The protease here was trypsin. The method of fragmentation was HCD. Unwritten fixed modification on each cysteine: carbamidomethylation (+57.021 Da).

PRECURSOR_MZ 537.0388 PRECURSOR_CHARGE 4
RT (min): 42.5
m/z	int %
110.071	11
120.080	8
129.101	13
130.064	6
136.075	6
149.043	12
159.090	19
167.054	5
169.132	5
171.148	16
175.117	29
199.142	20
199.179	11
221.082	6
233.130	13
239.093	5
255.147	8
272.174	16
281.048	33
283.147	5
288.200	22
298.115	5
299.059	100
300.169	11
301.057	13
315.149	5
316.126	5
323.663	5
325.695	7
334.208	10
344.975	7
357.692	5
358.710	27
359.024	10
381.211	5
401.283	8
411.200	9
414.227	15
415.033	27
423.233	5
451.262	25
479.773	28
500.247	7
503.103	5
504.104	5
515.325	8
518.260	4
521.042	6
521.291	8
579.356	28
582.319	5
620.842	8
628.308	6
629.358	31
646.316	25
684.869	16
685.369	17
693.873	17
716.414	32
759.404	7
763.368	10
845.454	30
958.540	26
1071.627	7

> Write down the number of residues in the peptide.
The peptide is 16 residues long.

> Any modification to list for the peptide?
Yes. Present: oxidation on M1.

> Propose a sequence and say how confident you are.
M(+15.99)IKEQIEWLIEHKYIR
Certainty: 99%
Runners-up: n/a

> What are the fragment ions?
110.071 = immonium H, 136.075 = immonium Y, 159.090 = immonium W, 175.117 = y1+, 233.130 = a2+, 272.174 = int(WL-CO), 288.200 = y2+, 298.115 = int(EW-H2O), 300.169 = int(WL), 315.149 = b5-NH3++, 316.126 = int(EW), 323.663 = b5++, 358.710 = y5++, 414.227 = y6-H2O++, 423.233 = y6++, 451.262 = y3+, 479.773 = y7++, 500.247 = b4-H2O+, 518.260 = b4+, 521.042 = prec-CH4SO++++, 521.291 = prec-CH4SO++++ isotope, 579.356 = y4+, 582.319 = b5-CH4SO+, 620.842 = y9-NH3++, 628.308 = b5-H2O+, 629.358 = y9++, 646.316 = b5+, 684.869 = y10-H2O++, 685.369 = y10-H2O++ isotope, 693.873 = y10++, 716.414 = y5+, 759.404 = b6+, 845.454 = y6+, 958.540 = y7+, 1071.627 = y8+

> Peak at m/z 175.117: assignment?
The signal at m/z 175.117 is annotated y1+: the last residue (R), charge 1+.

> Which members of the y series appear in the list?
y1, y2, y3, y4, y5, y6, y7, y8, y9 and y10.